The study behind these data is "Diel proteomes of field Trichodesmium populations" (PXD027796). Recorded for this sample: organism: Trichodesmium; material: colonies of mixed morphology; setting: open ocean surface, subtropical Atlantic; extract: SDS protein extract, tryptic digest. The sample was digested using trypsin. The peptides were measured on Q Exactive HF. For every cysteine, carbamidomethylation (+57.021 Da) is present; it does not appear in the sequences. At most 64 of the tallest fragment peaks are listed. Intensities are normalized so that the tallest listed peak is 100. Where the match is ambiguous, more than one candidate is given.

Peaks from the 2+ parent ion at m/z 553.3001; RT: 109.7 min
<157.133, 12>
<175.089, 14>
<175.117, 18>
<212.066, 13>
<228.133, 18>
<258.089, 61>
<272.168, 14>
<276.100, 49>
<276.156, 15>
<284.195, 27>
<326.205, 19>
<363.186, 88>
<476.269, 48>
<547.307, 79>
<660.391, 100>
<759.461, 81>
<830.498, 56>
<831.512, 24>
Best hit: GSMAVLAISEK
Match probability: 0.99
PTMs: none
Backbone bonds with an ion: 7 of 10
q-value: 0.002
Precursor neutral mass: 1104.586 Da
Peptide ends: one end was not made by the enzyme
What each peak is: 276.16 -> y2 +EK; 363.19 -> y3 +S; 476.27 -> y4 +I; 547.31 -> y5 +A; 660.39 -> y6 +L; 759.46 -> y7 +V; 830.50 -> y8 +A; 276.10 -> b3 +GSM; 258.09 -> b3-H2O; 284.20 -> internal AVL